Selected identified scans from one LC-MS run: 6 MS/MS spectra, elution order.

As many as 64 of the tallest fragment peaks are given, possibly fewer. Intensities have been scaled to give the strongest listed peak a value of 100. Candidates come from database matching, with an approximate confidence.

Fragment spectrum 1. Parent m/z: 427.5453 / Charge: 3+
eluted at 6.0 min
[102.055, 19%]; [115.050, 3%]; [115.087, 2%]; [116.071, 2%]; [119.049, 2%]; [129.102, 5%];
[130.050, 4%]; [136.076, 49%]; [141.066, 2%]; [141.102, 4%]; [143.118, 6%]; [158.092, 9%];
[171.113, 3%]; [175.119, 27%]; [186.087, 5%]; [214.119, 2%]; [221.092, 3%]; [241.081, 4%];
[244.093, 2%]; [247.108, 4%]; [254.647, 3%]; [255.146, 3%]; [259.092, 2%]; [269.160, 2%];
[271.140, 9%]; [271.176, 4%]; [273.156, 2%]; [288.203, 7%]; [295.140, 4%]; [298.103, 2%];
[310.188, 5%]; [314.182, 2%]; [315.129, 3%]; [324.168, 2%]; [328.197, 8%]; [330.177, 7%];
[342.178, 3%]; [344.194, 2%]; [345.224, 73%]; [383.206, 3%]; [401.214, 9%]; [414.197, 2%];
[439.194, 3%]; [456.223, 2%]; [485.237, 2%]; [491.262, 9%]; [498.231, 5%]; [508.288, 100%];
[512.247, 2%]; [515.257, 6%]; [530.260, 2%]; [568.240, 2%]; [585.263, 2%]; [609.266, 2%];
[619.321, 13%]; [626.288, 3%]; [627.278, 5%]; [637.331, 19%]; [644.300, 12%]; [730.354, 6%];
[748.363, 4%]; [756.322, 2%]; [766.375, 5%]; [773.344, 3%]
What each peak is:
| m/z | ion |
|---|---|
| 175.119 | y1 +R |
| 288.203 | y2 +L |
| 345.224 | y3 +G |
| 508.288 | y4 +Y |
| 254.647 | y4(2+) |
| 637.331 | y5 +E |
| 766.375 | y6 +E |
| 330.177 | b2 +SK[GG] |
| 401.214 | b3 +A |
| 515.257 | b4 +N |
| 644.300 | b5 +E |
| 773.344 | b6 +E |
| 158.092 | y1-NH3 |
| 271.176 | y2-NH3 |
| 328.197 | y3-NH3 |
| 491.262 | y4-NH3 |
| 619.321 | y5-H2O |
| 748.363 | y6-H2O |
| 383.206 | b3-H2O |
| 498.231 | b4-NH3 |
| 626.288 | b5-H2O |
| 627.278 | b5-NH3 |
| 756.322 | b6-NH3 |
| 143.118 | int. GL-CO |
| 171.113 | int. GL |
| 186.087 | int. AN |
| 221.092 | int. YG |
| 241.081 | int. EE-H2O |
| 244.093 | int. NE |
| 259.092 | int. EE |
| 314.182 | int. K[GG]A |
| 315.129 | int. ANE |
| 102.055 | E immonium |
| 136.076 | Y immonium |
Plausible peptides:
1) SK[GG]ANEEYGLR (near certain, 99%)
Precursor mass error: -1.3 ppm; Protein: Tight junction protein 2 (Tjp2, Q9Z0U1)

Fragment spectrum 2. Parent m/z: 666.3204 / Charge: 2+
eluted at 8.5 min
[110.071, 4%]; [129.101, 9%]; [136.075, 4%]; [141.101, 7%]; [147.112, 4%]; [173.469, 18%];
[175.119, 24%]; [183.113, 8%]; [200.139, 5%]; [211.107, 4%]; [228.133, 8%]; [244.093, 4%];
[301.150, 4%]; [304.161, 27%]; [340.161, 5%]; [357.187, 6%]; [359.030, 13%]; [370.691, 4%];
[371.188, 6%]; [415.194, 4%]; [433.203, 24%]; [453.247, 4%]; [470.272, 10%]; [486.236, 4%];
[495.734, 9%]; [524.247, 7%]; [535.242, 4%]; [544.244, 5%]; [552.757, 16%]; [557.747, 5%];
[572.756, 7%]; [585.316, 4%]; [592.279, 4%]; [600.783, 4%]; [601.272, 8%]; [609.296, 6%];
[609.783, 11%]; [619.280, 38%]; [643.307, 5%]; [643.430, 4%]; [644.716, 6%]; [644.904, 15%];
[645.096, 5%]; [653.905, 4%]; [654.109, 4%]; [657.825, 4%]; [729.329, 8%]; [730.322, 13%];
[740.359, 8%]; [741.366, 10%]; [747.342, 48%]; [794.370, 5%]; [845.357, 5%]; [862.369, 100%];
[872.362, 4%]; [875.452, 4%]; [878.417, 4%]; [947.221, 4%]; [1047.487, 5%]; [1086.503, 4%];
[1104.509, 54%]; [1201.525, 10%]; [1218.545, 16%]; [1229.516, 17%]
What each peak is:
| m/z | ion |
|---|---|
| 175.119 | y1 +R |
| 304.161 | y2 +E |
| 433.203 | y3 +E |
| 619.280 | y4 +W |
| 747.342 | y5 +Q |
| 862.369 | y6 +D |
| 1104.509 | y7 +K[GG] |
| 552.757 | y7(2+) |
| 1218.545 | y8 +N |
| 609.783 | y8(2+) |
| 228.133 | b2 +LN |
| 470.272 | b3 +K[GG] |
| 357.187 | b5(2+) +DQ |
| 415.194 | y3-H2O |
| 601.272 | y4-H2O |
| 729.329 | y5-H2O |
| 730.322 | y5-NH3 |
| 1086.503 | y7-H2O |
| 544.244 | y7-NH3(2+) |
| 1201.525 | y8-NH3 |
| 600.783 | y8-H2O(2+) |
| 211.107 | b2-NH3 |
| 453.247 | b3-NH3 |
| 200.139 | a2 |
| 244.093 | int. DQ |
Plausible peptides:
1) LNK[GG]DQWEER (near certain, 99%)
Precursor mass error: -0.2 ppm; Protein: Moesin (Msn, P26041)

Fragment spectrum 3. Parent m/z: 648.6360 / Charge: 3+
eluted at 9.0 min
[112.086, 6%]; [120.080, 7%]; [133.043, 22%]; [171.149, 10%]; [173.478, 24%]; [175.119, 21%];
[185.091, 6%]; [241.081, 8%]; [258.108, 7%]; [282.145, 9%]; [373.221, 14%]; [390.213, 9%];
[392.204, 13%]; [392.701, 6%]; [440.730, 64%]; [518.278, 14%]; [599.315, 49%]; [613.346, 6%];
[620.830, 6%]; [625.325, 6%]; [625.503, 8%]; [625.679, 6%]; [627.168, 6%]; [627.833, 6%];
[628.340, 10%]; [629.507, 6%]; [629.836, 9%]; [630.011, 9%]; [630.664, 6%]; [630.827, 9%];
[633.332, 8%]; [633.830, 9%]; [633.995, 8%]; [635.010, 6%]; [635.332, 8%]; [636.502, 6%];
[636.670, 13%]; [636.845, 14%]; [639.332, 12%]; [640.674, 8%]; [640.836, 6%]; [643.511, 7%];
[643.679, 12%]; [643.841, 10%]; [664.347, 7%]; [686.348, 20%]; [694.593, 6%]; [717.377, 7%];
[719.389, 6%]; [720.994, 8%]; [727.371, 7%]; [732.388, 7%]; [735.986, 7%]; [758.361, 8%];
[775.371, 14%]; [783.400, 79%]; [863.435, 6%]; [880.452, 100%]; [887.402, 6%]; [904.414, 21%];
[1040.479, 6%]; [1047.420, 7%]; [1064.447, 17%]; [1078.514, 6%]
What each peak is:
| m/z | ion |
|---|---|
| 175.119 | y1 +R |
| 373.221 | y3 +PT |
| 599.315 | y5 +PE |
| 686.348 | y6 +S |
| 783.400 | y7 +P |
| 392.204 | y7(2+) |
| 880.452 | y8 +P |
| 440.730 | y8(2+) |
| 1040.479 | y9 +C[Carbamidomethyl] |
| 390.213 | b2 +K[GG]F |
| 518.278 | b3 +Q |
| 775.371 | b5 +EQ |
| 904.414 | b6 +E |
| 1064.447 | b7 +C[Carbamidomethyl] |
| 863.435 | y8-NH3 |
| 887.402 | b6-NH3 |
| 1047.420 | b7-NH3 |
| 185.091 | int. PS |
| 258.108 | int. QE |
| 282.145 | int. PPS |
| 112.086 | R-NH3 immonium |
| 120.080 | F immonium |
| 133.043 | C(cam) immonium |
Plausible peptides:
1) K[GG]FQEQEC[Carbamidomethyl]PPSPEPTR (near certain, 99%)
Precursor mass error: +0.9 ppm; Protein: Ras-related protein R-Ras2 (Rras2, P62071)

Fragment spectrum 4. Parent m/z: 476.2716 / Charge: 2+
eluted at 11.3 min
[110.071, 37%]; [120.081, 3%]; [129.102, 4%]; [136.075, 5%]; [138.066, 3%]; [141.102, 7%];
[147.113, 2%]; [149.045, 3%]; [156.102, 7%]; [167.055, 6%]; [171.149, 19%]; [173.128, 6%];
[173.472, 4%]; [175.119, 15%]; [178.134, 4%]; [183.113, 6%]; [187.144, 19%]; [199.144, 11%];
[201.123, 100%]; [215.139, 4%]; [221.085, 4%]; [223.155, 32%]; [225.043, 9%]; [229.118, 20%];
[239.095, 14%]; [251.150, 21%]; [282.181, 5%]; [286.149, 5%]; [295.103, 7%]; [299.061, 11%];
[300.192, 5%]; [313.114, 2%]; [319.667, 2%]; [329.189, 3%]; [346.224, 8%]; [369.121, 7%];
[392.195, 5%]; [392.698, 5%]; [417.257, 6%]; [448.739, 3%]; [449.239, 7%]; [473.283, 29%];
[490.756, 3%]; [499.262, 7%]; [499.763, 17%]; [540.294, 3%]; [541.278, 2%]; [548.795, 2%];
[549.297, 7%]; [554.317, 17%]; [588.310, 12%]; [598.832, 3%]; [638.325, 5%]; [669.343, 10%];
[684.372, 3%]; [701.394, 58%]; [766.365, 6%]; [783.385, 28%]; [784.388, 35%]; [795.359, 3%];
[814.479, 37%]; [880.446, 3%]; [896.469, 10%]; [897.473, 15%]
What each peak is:
| m/z | ion |
|---|---|
| 175.119 | y1 +R |
| 473.283 | y4 +GIQ |
| 588.310 | y5 +D |
| 701.394 | y6 +L |
| 814.479 | y7 +L |
| 251.150 | b2 +HL |
| 286.149 | y2-NH3 |
| 684.372 | y6-NH3 |
| 346.224 | b3-H2O |
| 223.155 | a2 |
| 110.071 | H immonium |
Plausible peptides:
1) HLLDGIQR (near certain, 99%)
Precursor mass error: -1.2 ppm; Protein: Cysteine sulfinic acid decarboxylase (Csad, Q9DBE0)

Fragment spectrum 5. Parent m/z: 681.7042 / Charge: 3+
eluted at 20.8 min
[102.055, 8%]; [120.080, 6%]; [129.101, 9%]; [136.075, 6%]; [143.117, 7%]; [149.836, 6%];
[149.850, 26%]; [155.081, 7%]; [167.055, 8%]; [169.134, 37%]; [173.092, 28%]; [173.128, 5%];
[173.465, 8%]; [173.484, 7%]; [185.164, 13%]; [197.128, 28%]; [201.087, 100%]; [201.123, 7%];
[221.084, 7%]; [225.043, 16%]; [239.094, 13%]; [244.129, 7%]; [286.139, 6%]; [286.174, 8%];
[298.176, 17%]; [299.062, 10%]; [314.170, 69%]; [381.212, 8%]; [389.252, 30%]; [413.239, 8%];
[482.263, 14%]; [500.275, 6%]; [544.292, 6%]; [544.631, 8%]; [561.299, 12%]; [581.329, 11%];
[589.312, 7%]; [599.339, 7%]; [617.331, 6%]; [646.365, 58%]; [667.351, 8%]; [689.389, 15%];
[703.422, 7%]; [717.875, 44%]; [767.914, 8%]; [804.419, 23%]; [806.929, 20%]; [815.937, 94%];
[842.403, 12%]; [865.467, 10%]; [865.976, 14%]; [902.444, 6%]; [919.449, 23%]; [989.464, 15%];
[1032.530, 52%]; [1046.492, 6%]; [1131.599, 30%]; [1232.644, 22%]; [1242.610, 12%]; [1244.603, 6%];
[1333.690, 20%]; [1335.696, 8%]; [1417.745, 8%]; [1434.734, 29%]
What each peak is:
| m/z | ion |
|---|---|
| 389.252 | y2 +K[GG]K |
| 561.299 | y4 +GD |
| 689.389 | y5 +K |
| 804.419 | y6 +D |
| 919.449 | y7 +D |
| 1032.530 | y8 +L |
| 1131.599 | y9 +V |
| 1232.644 | y10 +T |
| 1333.690 | y11 +T |
| 667.351 | y11(2+) |
| 1434.734 | y12 +T |
| 717.875 | y12(2+) |
| 815.937 | y14(2+) +PV |
| 865.467 | y15(2+) +V |
| 201.087 | b2 +AE |
| 314.170 | b3 +I |
| 413.239 | b4 +V |
| 129.101 | y1-H2O |
| 244.129 | y3-NH3(2+) |
| 806.929 | y14-H2O(2+) |
| 173.092 | a2 |
| 286.174 | a3 |
| 169.134 | int. VP-CO |
| 173.128 | int. VT-CO |
| 197.128 | int. VP |
| 201.123 | int. VT |
| 298.176 | int. PVT |
| 500.275 | int. PVTTT |
| 599.339 | int. PVTTTV |
| 102.055 | E immonium |
| 865.976 | y15(2+) M+1 |
Plausible peptides:
1) AEIVPVTTTVLDDKGDK[GG]K (near certain, 98%)
Precursor mass error: +0.6 ppm; Protein: 3-ketoacyl-CoA thiolase A, peroxisomal (Acaa1a, Q921H8)

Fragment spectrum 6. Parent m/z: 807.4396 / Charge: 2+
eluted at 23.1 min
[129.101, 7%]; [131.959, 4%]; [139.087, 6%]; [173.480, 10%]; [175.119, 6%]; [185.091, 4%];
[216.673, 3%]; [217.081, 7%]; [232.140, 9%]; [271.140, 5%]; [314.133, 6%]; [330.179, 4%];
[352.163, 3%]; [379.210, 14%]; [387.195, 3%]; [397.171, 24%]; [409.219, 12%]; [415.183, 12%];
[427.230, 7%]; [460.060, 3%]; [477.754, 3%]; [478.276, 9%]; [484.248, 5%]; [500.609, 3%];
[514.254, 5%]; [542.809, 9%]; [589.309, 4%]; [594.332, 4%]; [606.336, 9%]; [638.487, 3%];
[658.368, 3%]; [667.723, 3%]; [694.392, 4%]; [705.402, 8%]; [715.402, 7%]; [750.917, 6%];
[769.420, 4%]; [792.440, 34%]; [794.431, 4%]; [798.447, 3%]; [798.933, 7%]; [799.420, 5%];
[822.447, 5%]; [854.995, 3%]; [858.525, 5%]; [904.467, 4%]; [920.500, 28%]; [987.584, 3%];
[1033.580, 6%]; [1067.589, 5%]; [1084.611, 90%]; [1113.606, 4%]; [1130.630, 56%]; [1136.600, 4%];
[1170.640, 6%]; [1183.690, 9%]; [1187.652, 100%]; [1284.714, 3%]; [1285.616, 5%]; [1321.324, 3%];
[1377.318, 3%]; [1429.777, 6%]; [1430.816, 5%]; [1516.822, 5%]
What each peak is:
| m/z | ion |
|---|---|
| 175.119 | y1 +R |
| 232.140 | y2 +G |
| 379.210 | y3 +F |
| 478.276 | y4 +V |
| 606.336 | y5 +Q |
| 705.402 | y6 +V |
| 792.440 | y7 +S |
| 920.500 | y8 +Q |
| 1033.580 | y9 +L |
| 1130.630 | y10 +P |
| 1187.652 | y11 +G |
| 594.332 | y11(2+) |
| 1429.777 | y12 +K[GG] |
| 715.402 | y12(2+) |
| 1516.822 | y13 +S |
| 185.091 | b2 +PS |
| 427.230 | b3 +K[GG] |
| 484.248 | b4 +G |
| 694.392 | b6 +PL |
| 822.447 | b7 +Q |
| 1136.600 | b10 +SVQ |
| 589.309 | y5-NH3 |
| 1113.606 | y10-NH3 |
| 1170.640 | y11-NH3 |
| 409.219 | b3-H2O |
| 798.447 | prec-H2O(2+) |
| 798.933 | prec-NH3(2+) |
| 330.179 | int. SK[GG] |
Plausible peptides:
1) PSK[GG]GPLQSVQVFGR (near certain, 99%)
Precursor mass error: -2.4 ppm; Protein: Small ribosomal subunit protein uS9 (Rps16, P14131)

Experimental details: The sample was prepared from Mus musculus. Conditions of this sample: material: liver tissue; health: hepatocellular carcinoma. Digestion was done with trypsin. How were the spectra acquired? On Orbitrap Fusion, using HCD.